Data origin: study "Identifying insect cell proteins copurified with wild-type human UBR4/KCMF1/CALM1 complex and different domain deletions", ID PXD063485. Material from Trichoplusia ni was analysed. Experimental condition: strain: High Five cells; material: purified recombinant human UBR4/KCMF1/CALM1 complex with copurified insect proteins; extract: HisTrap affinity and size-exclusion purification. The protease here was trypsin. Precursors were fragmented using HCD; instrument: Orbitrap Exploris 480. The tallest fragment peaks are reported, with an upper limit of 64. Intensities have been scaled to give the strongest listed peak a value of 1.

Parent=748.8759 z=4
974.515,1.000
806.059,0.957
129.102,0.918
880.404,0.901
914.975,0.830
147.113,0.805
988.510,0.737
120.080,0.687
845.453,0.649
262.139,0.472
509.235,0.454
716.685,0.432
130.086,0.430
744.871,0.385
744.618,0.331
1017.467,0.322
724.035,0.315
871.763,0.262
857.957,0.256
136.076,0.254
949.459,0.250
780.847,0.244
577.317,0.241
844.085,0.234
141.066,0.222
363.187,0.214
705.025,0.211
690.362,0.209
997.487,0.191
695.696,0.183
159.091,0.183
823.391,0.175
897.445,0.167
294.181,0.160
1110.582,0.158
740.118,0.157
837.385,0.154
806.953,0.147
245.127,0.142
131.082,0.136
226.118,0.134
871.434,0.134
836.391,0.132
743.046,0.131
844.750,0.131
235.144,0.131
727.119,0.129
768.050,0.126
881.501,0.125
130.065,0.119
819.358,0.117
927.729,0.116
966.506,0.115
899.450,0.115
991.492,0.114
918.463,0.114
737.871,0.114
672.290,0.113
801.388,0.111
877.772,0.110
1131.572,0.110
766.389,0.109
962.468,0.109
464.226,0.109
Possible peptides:
1) FRLIAEDVQGRNVLCNFHGMDLTTDK - 90%
Chemical formula: C129H206N38O40S2; Calculated mass: 2991.4695 Da; Explained intensity: 61%; Bond coverage: 10 of 25; From protein: Small ribosomal subunit protein eS1 (LOC113498677, A0A7E5W2S7); Location: 87-112
Assignments:
- 120.080: immonium F
- 129.102: y(1)-H2O
- 130.086: y(1)-NH3
- 147.113: y(1)
- 262.139: y(2)
- 363.187: y(3)
- 509.235: y(9)++
- 577.317: y(5)
- 705.025: b(18)+++
- 716.685: y(19)+++
- 724.035: b(19)+++
- 744.618: precursor-NH3++++
- 744.871: precursor-NH3++++ isotope
- 806.059: b(21)+++
- 823.391: y(7)
- 845.453: b(7)
- 857.957: b(15)++
- 880.404: y(8)
- 914.975: b(16)++
- 949.459: b(25)+++
- 988.510: b(17)++
- 1017.467: y(9)